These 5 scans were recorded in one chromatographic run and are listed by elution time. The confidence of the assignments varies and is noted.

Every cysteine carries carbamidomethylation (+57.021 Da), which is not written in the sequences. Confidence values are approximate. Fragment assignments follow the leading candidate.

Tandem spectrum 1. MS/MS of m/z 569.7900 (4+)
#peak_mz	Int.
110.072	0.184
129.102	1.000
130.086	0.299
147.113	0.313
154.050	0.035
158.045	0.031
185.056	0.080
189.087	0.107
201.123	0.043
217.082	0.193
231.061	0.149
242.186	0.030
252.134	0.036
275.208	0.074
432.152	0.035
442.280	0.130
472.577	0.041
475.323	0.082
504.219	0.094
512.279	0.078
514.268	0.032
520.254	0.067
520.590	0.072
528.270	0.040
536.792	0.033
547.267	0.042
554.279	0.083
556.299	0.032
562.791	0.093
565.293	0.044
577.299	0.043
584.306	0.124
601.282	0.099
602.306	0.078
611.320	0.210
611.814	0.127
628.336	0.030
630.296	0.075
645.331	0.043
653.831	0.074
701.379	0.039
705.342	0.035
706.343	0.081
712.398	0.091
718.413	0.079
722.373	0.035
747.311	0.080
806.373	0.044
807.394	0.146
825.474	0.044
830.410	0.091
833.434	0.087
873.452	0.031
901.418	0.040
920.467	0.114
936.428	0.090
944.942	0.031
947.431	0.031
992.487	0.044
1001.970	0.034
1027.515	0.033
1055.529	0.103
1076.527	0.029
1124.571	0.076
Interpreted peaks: y1 +K = 147.11; y2 +K = 275.21; y4 +SL = 475.32; y6 +QD = 718.41; y7 +D = 833.43; y9 +GH = 1027.52; y9++ = 514.27; y10 +P = 1124.57; y10++ = 562.79; y11++ +P = 611.32; y16+++ = 602.31; y18++++ +LK = 512.28; b2 +N[Deamidated]D = 231.06; b5 +LKR = 628.34; b9 = 1055.53; b9++ = 528.27; b12++ +PPG = 653.83; b13++ +H = 722.37; b14+++ +D = 520.25; b16++ +QD = 901.42; b16+++ = 601.28; b17++ +S = 944.94; b17+++ = 630.30; y1-H2O = 129.10; y1-NH3 = 130.09; y6-NH3 = 701.38; y10-NH3++ = 554.28; b12-NH3++ = 645.33; b17-NH3++ = 936.43; b18-H2O++ = 992.49; prec-H2O++++ = 565.29; int(SL) = 201.12; int(LK) = 242.19; int(PPG) = 252.13; int(PPGHD) = 504.22; immonium H = 110.07; b14+++ M+1 = 520.59
Candidates:
- N[Deamidated]DLKRPMQAPPGHDQDSLKK, 0.98
Intensity explained: 68%
Organism: Homo sapiens

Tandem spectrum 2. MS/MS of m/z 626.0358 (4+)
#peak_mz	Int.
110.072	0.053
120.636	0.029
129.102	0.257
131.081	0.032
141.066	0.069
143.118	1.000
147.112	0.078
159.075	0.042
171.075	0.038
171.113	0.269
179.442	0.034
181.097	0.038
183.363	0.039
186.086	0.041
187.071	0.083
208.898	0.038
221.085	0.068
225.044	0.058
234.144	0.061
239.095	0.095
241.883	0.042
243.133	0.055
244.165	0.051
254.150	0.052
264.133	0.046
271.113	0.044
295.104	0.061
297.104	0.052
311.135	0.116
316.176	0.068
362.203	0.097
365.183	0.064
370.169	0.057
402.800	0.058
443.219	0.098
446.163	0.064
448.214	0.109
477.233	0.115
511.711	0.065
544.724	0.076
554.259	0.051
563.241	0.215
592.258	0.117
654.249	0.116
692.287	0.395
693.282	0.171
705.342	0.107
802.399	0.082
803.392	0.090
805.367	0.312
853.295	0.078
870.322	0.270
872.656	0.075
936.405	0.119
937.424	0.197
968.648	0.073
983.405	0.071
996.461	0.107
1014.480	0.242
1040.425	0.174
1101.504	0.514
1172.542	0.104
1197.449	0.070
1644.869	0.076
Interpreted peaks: y1 +K = 147.11; y2 +S = 234.14; y4 +GA = 362.20; y5 +D = 477.23; y6 +D = 592.26; y7 +L = 705.34; y8 +P = 802.40; b2 +AV = 171.11; b10 = 1040.43; y1-H2O = 129.10; y9-H2O++ = 443.22; y10-H2O = 1014.48; y11-H2O = 1101.50; y12-H2O = 1172.54; b3-H2O = 254.15; b10-H2O++ = 511.71; a2 = 143.12; a3 = 244.17; int(GT-CO) = 131.08; int(GT-H2O) = 141.07; int(GT) = 159.08; immonium H = 110.07
Candidates:
- AVTDTHENGDLGTASETPLDDGASK, 0.90
Intensity explained: 48%
Organism: Homo sapiens

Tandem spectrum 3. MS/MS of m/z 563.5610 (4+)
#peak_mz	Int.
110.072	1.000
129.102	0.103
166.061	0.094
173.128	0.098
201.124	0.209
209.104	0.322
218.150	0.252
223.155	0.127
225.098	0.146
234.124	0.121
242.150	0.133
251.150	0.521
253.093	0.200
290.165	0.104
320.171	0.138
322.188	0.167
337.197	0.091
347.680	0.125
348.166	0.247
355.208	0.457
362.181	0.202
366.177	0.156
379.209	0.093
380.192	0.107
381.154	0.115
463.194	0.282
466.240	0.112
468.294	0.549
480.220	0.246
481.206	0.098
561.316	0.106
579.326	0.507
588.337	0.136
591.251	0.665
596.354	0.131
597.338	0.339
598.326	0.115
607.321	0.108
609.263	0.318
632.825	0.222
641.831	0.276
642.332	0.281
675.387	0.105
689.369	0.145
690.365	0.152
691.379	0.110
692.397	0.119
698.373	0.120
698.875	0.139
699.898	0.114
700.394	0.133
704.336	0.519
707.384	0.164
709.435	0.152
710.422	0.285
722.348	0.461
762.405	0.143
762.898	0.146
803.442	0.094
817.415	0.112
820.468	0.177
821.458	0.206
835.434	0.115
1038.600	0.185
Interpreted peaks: y2 +AK = 218.15; y3 +H = 355.21; y4 +L = 468.29; y5 +Q[Deamidated] = 597.34; y6 +L = 710.42; y9 +SIQ = 1038.60; y10++ +H = 588.34; b3 +EVH = 366.18; b4 +D = 481.21; b5 +Q = 609.26; b6 +L = 722.35; b7 +L = 835.43; b10++ +QLH = 607.32; b12++ +SI = 707.38; y1-H2O = 129.10; y3-H2O = 337.20; y7-NH3 = 821.46; y10-H2O++ = 579.33; y12-H2O++ = 699.90; y12-NH3++ = 700.39; b3-H2O = 348.17; b4-H2O = 463.19; b5-H2O = 591.25; b6-H2O = 704.34; b7-H2O = 817.42; b11-H2O++ = 641.83; b11-NH3++ = 642.33; b12-H2O++ = 698.37; b12-NH3++ = 698.88; b13-H2O++ = 762.41; b13-NH3++ = 762.90; a2 = 201.12; int(HA) = 209.10; int(LH-CO) = 223.16; int(HS) = 225.10; int(QL) = 242.15; int(LH) = 251.15; int(HD) = 253.09; int(LHA) = 322.19; int(QLH) = 379.21; int(Q[Deamidated]LH) = 380.19; int(HDQ) = 381.15; int(QLHS) = 466.24; int(VHDQ) = 480.22; immonium H = 110.07
Candidates:
- EVHDQLLQLHSIQLQ[Deamidated]LHAK, 0.85
- EVHDQLLQLHSIQ[Deamidated]LQLHAK, 0.15
These differ only in where the modification sits.
Intensity explained: 82%
Organism: Homo sapiens

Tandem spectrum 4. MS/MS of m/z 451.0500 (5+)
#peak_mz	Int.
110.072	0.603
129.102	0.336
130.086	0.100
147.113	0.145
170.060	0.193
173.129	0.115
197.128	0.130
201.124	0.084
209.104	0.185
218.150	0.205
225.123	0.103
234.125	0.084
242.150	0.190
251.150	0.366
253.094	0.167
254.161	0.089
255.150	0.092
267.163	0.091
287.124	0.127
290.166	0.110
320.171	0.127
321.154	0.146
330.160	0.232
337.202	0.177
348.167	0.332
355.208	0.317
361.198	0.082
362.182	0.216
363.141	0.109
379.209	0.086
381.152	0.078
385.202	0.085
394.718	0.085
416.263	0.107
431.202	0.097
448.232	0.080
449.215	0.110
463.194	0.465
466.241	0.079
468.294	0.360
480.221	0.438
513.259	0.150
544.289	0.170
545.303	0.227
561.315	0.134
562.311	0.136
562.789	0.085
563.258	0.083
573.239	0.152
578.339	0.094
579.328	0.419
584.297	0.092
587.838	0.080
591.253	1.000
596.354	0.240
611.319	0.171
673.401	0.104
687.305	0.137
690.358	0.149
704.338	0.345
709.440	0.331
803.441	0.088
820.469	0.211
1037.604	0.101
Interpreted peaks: y1 +K = 147.11; y2 +A = 218.15; y3 +H = 355.21; y4 +L = 468.29; y5 +Q = 596.35; y6 +L = 709.44; y9 +SIQ = 1037.60; y10++ +H = 587.84; y1-H2O = 129.10; y1-NH3 = 130.09; y5-NH3 = 579.33; y5-NH3++ = 290.17; y7-NH3 = 820.47; b3-H2O = 348.17; b4-H2O = 463.19; b5-H2O = 591.25; b6-H2O = 704.34; a2 = 201.12; int(HA) = 209.10; int(QL) = 242.15; int(LH) = 251.15; int(HD) = 253.09; int(QLH) = 379.21; int(HDQ) = 381.15; int(HSIQ) = 466.24; int(VHDQ) = 480.22; immonium H = 110.07
Candidates:
- EVHDQLLQ[Deamidated]LHSIQLQLHAK, 0.80
- EVHDQLLQLHSIQLQLHAK via the M+1 peak, 0.10
Deamidation and a 13C precursor both add about 1 Da.
Organism: Homo sapiens

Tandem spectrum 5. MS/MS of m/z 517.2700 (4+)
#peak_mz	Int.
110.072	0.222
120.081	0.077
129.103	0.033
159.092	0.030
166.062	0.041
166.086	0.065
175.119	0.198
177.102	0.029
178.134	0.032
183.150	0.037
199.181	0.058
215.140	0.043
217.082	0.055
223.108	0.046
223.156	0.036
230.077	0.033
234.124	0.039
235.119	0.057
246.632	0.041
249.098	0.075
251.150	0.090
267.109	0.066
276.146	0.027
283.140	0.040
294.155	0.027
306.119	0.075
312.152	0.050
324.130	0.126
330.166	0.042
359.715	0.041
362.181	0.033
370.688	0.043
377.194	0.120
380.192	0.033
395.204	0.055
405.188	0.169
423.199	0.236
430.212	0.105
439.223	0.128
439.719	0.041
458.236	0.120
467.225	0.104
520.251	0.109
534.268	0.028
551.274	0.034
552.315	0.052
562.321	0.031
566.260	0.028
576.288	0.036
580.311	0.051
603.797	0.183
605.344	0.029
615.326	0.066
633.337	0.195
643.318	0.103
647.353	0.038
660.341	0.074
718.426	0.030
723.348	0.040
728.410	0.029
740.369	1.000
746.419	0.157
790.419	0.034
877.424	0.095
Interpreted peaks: y1 +R = 175.12; y4 +PAD = 458.24; y6 +GQ = 643.32; y7 +P = 740.37; y7++ = 370.69; y8 +H = 877.42; y11++ +SEI = 603.80; y12++ +I = 660.34; b2 +EH = 267.11; b3 +G = 324.13; b4 +V = 423.20; b5 +P = 520.25; b6 +I = 633.34; b7 +L = 746.42; y7-NH3 = 723.35; y8-H2O++ = 430.21; y10-H2O++ = 551.27; b2-H2O = 249.10; b3-H2O = 306.12; b4-H2O = 405.19; b6-H2O = 615.33; b7-H2O = 728.41; a4 = 395.20; a6 = 605.34; a7 = 718.43; int(SE) = 217.08; int(IH-CO) = 223.16; int(HP) = 235.12; int(IH) = 251.15; int(PGQ) = 283.14; int(HGV) = 294.16; int(ISE) = 330.17; int(EIH-H2O) = 362.18; int(EIH) = 380.19; int(SEIH) = 467.23; int(PGQPAD) = 566.26; immonium H = 110.07
Candidates:
- EHGVPILISEIHPGQPADR via the M+1 peak, 0.90
Intensity explained: 77%
Organism: Homo sapiens

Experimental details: The sample material stems from Homo sapiens. Enzymatic digestion was performed using trypsin. The fragmentation method was HCD.